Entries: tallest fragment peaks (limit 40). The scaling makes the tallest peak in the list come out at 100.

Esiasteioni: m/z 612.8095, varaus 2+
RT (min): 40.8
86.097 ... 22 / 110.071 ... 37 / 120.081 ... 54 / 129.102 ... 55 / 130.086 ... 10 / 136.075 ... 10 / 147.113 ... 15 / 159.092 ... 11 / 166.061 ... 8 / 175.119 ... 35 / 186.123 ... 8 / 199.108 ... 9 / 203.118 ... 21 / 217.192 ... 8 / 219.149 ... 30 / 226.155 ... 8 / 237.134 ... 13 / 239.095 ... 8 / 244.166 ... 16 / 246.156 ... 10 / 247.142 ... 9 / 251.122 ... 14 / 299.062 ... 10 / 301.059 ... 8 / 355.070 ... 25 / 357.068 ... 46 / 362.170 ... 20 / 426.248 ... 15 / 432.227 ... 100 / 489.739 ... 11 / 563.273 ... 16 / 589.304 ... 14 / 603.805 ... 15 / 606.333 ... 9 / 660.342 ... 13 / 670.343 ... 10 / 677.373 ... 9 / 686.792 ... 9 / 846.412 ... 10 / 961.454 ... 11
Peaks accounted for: 120.08 -> immonium F; 159.09 -> immonium W; 175.12 -> y1; 219.15 -> a2; 247.14 -> b2; 362.17 -> b3; 432.23 -> y7 2+; 489.74 -> y8 2+; 563.27 -> y9 2+; 589.30 -> y5-NH3; 603.81 -> parent-H2O 2+; 606.33 -> y5; 660.34 -> y6-NH3; 677.37 -> y6; 846.41 -> y7-NH3; 961.45 -> y8-NH3
Peptide call: VFDWASTSRR
Confidence: near certain
Next best: none close
PTMs: none
Molecular formula: C54H81N17O16
Precursor mass error: -0.2 ppm
Cleavages seen: 6 of 9
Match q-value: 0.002
Organism: Mus musculus
Order taken from the database: S6-R9

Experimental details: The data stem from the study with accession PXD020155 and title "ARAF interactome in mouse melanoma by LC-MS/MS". The origin of the sample is Mus musculus. The study asks which proteins bind ARAF in NRAS-mutated mouse melanoma cells. Endogenous ARAF was immunoprecipitated from ARAF-only cells (BRAF and CRAF double knockout, 5 replicates) and from control cells with shRNA knockdown of ARAF (4 replicates). The immune complexes were compared by label-free quantitative LC-MS/MS. Conditions of this sample: strain: NRAS-mutated mouse melanoma cells; material: cultured melanoma cells; medium: HAM F-12 with 10% fetal bovine serum; extract: anti-ARAF immunoprecipitation, on-bead tryptic digest. The proteins underwent trypsin digestion. Mass spectrometer: Q Exactive HF-X. Fragmentation method: HCD.